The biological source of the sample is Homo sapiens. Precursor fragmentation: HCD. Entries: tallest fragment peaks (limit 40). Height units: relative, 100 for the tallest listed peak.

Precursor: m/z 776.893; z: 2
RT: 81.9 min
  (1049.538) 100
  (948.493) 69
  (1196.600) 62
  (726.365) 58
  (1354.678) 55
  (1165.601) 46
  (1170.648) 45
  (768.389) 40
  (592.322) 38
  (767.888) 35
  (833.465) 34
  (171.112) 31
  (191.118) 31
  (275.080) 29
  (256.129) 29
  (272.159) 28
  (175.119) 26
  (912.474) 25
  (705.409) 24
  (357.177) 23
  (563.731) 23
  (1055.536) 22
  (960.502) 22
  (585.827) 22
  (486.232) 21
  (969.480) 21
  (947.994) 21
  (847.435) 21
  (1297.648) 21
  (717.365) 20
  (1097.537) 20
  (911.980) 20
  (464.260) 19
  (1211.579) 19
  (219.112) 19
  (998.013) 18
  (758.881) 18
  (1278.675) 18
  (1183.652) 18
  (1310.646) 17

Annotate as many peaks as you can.
175.119 -> y1, 464.260 -> y4, 592.322 -> y5, 705.409 -> y6, 833.465 -> y7, 948.493 -> y8, 1049.538 -> y9, 1196.600 -> y10, 1297.648 -> y11, 1354.678 -> y12, 726.365 -> y13^2, 256.129 -> b3, 357.177 -> b4, 717.365 -> y13-H2O^2, 486.232 -> b5-H2O, 171.112 -> a2, 767.888 -> p-H2O^2, 768.389 -> p-NH3^2, 191.118 -> internal AF-CO, 219.112 -> internal AF

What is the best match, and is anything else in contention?
TPGTFTN(+0.98)QIQAAFR
Confidence: 98%

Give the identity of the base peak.
The peak at m/z 1049.538 is assigned to y9, which represents the last 9 residues (TNQIQAAFR), charge 1+.